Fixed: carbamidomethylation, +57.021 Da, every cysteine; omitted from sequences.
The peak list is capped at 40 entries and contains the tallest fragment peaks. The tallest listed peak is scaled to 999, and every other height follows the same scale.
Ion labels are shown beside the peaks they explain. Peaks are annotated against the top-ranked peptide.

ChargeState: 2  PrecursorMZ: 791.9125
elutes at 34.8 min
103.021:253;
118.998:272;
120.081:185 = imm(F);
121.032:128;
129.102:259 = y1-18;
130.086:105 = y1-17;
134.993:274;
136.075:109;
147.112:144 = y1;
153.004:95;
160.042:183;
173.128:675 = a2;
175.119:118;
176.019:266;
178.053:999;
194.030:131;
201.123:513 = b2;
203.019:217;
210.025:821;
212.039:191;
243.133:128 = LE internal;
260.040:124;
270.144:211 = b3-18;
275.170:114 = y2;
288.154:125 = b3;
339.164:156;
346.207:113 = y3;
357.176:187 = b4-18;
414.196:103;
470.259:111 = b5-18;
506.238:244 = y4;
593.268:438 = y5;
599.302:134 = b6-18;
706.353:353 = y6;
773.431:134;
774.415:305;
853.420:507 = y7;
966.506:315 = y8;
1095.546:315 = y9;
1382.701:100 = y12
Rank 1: SLSSLELFLSCAQK (0.99)
Intensity explained: 52%; Backbone bonds with an ion: 11 of 13; Organism: Mus musculus; Precursor neutral mass: 1581.810 Da; Stretches of unproven order: S1-L2, S4-L5

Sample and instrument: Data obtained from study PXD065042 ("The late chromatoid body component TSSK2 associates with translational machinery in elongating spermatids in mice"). The sample originates from Mus musculus. Sample details: strain: C57BL/6; material: testis lysate; treatment: anti-TSSK2 immunoprecipitation; extract: co-immunoprecipitation on Protein G beads. Protease for the digest: trypsin. Recorded with HCD fragmentation (instrument: Q Exactive HF).